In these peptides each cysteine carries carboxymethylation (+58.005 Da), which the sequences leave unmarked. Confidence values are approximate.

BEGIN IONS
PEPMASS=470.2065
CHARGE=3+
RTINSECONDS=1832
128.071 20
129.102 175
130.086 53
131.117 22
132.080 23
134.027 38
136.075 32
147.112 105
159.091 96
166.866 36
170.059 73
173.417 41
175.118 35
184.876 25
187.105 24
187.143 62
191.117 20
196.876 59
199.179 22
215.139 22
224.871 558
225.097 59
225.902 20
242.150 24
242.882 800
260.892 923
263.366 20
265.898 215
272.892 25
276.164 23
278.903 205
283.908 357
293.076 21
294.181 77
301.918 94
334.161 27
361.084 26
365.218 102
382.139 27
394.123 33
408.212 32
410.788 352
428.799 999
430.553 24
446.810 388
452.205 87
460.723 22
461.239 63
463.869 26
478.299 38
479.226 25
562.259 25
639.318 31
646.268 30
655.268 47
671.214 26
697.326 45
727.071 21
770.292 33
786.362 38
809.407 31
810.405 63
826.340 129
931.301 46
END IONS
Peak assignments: y1 = 147.112; y2 = 294.181; y3 = 365.218; y4 = 478.299; y5 = 639.318; b2 = 187.105; b6 = 655.268; b7 = 770.292; b8 = 931.301; y1-H2O = 129.102; y1-NH3 = 130.086; y11-H2O^2 = 646.268
Ranking:
1) VSHSEDDCLAFK 0.90
Modified residues: only the fixed ones
Molecular formula: C59H89N15O23S
Calculated monoisotopic mass: 1407.5976 Da
Error: +0.0 ppm
Bond coverage: 7 of 11
From protein: Complement C3 (C3, P01024)
Position in protein: 1451-1462
Taxon: Homo sapiens
Measured neutral mass: 1407.598 Da

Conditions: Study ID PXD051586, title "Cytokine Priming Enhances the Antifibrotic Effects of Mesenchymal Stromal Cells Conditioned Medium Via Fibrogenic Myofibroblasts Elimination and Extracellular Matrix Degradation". Sample source (organism): Homo sapiens. Cleavage enzyme: trypsin. Mass spectrometer: Orbitrap Fusion.